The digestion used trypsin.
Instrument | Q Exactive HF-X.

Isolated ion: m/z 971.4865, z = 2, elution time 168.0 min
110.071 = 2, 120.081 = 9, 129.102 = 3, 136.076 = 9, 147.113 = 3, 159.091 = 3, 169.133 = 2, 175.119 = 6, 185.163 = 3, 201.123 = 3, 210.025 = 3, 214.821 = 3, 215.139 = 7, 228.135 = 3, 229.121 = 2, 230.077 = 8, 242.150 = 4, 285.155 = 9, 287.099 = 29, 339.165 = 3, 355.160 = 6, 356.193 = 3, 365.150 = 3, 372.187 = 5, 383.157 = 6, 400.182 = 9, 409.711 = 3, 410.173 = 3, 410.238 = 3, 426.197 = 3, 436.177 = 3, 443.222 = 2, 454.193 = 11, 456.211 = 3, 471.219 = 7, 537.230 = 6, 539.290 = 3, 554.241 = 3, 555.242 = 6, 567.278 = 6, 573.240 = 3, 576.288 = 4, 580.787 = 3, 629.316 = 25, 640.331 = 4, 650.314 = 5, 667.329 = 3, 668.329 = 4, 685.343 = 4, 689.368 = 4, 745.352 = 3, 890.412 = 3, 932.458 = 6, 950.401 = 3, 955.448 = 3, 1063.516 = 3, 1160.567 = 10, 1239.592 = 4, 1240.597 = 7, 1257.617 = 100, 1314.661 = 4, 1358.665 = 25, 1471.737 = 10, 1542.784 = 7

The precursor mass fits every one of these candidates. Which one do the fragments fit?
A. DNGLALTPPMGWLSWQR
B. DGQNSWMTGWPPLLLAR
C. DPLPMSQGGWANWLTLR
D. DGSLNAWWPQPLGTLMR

DNGLALTPPMGWLSWQR (A). Count of matched b and y ions: 16 for A, 1 for B, 1 for C and 1 for D.

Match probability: 0.99
Fragment assignments: 159.09 (immonium W), 175.12 (y(1)), 201.12 (LS internal), 215.14 (LT internal), 230.08 (b(2)), 242.15 (GLA internal), 285.16 (NGL internal), 287.10 (b(3)), 356.19 (NGLA internal), 372.19 (a(4)), 383.16 (b(4)-NH3), 400.18 (b(4)), 443.22 (a(5)), 454.19 (b(5)-NH3), 471.22 (b(5)), 567.28 (b(6)-NH3), 576.29 (y(4)), 580.79 (y(9)++), 629.32 (y(10)++), 668.33 (b(7)-NH3), 685.34 (b(7)), 689.37 (y(5)), 1063.52 (y(8)), 1160.57 (y(9)), 1239.59 (y(10)-H2O), 1240.60 (y(10)-NH3), 1257.62 (y(10)), 1358.67 (y(11)), 1471.74 (y(12)), 1542.78 (y(13))